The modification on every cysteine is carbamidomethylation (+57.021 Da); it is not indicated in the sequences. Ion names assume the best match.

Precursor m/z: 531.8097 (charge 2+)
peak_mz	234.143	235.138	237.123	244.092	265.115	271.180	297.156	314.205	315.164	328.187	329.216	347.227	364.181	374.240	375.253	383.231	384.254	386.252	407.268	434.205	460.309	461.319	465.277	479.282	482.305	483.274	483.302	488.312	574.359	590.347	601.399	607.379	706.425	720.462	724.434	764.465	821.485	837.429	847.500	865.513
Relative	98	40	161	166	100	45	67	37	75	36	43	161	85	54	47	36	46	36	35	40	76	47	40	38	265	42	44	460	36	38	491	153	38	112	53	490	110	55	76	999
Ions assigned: [(244.092, "b3"), (347.227, "y3"), (607.379, "y5"), (720.462, "y6"), (234.143, "y2"), (460.309, "y4"), (329.216, "y3-H2O"), (590.347, "y5-NH3")]
First choice: AGDVIFLLSK
Assignment confidence: 99%
Modifications: none; Formula: C50H83N11O14; Calculated mass: 1061.6121 Da; Mass error: -6.8 ppm; Intensity explained: 17%; Bond coverage: 6 of 9; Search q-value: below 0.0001; Precursor neutral mass: 1061.605 Da; Residues the ladder does not order: A1-D3, S9-K10

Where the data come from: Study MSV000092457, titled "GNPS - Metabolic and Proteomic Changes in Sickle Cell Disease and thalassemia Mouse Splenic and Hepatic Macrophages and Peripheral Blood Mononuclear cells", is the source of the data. Taxonomy: Mus musculus. Peptides were generated by digestion with trypsin. Instrument: timsTOF Pro 2.